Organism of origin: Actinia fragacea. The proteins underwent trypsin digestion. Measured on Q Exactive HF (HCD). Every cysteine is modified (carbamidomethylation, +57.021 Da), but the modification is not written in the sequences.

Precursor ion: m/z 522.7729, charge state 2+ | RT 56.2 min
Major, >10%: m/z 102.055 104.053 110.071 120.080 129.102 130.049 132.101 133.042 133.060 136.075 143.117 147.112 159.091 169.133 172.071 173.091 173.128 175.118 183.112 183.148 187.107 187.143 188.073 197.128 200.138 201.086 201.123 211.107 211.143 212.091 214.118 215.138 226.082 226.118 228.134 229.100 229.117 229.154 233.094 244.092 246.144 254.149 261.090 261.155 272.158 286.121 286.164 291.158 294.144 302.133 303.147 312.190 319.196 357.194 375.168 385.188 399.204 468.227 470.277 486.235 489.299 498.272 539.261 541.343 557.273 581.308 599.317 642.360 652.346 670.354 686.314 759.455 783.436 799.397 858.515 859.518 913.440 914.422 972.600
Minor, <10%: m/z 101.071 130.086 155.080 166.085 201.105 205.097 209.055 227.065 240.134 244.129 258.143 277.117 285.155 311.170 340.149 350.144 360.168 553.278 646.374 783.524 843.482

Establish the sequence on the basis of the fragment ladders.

The precursor ion (m/z 522.7729, charge 2+) has a neutral mass of 1043.531 Da.

b series, read from the N-terminus, beginning at a proton (1.007):
b2 211.143: +210.136 = possibly L/I + P
b4 399.204: +188.061 = possibly G + M, or S + T
b5 498.272: +99.068 = V
b6 599.317: +101.045 = T
b7 670.354: +71.037 = A
b8 799.397: +129.043 = E
b9 913.440: +114.043 = N
Last b -> MH+ - H2O (whole peptide): 113.09 = L/I

Sequence with mass gaps: [210.136 Da][188.061 Da]VTAENL. Read L as L or I.

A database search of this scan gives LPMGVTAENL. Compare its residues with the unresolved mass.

210.136 = LP (calculated 210.137)
188.061 = MG (calculated 188.062)
Total: 1043.532 Da calculated, 1043.531 Da from the precursor.

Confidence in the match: firm, 99%
Ions assigned: immonium E = 102.06, immonium M = 104.05, y(1)+ = 132.10, a(2)+ = 183.15, b(2)+ = 211.14, y(2)-H2O+ = 228.13, y(2)-NH3+ = 229.12, int GVT-H2O = 240.13, y(2)+ = 246.14, int VTA-H2O = 254.15, int GVT = 258.14, int VTA = 272.16, int PMG = 286.12, int TAE = 302.13, int PMGV = 385.19, b(4)+ = 399.20, a(5)+ = 470.28, int PMGVT = 486.24, b(5)+ = 498.27, int PMGVTA = 557.27, b(6)-H2O+ = 581.31, b(6)+ = 599.32, a(7)+ = 642.36, b(7)-H2O+ = 652.35, b(7)+ = 670.35, b(8)+ = 799.40, b(9)+ = 913.44, y(9)-NH3+ = 914.42